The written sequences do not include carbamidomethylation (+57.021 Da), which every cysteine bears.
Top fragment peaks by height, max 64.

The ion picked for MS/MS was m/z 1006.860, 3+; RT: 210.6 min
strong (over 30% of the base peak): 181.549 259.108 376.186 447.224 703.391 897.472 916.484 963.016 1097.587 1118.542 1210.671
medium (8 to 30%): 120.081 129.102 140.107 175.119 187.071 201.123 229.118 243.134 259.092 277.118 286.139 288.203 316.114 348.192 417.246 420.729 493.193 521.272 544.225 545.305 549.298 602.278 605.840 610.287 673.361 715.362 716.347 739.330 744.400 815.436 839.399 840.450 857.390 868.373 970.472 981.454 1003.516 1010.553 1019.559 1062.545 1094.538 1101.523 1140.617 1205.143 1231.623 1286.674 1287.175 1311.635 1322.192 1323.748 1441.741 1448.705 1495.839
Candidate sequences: {"(ac)-SFVAYEELIKEGDTAILSLGHGAMVAVR": "99%"}
Calculated mass: 3017.5532 Da
Protein: tRNA (adenine(58)-N(1))-methyltransferase catalytic subunit TRMT61A (TRMT61A, Q96FX7)
Protein positions: 2-29
Measured neutral mass: 3017.558 Da
What each peak is: 120.081 (immonium F), 175.119 (y1), 187.071 (EG internal), 201.123 (LS internal), 243.134 (EL internal), 259.092 (EE internal), 259.108 (b2-H2O), 277.118 (b2), 348.192 (a3), 376.186 (b3), 420.729 (y8++), 447.224 (b4), 493.193 (AYEE internal), 549.298 (y11++), 605.840 (y12++), 610.287 (b5), 703.391 (y7), 739.330 (b6), 839.399 (b15-H2O++), 840.450 (y8), 868.373 (b7), 897.472 (y9), 963.016 (y19++), 981.454 (b8), 1010.553 (y10), 1019.559 (y20++), 1094.538 (b9), 1097.587 (y11), 1140.617 (y22++), 1205.143 (y23++), 1210.671 (y12), 1286.674 (y24++), 1287.175 (y24++ iso1), 1322.192 (y25++), 1323.748 (y13), 1495.839 (y15)

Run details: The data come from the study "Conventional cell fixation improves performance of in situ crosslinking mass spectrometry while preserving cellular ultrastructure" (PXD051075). Species listed for the study: Escherichia coli and Homo sapiens. The sample: strain: A549; material: cells; treatment: no fixation; dose: 1 mM labeling reagent; time: 30 min labeling; medium: Ham's F-12K with 10% FBS. Peptides were produced with trypsin as the protease. Fragment spectra were generated by HCD and measured on Orbitrap Eclipse.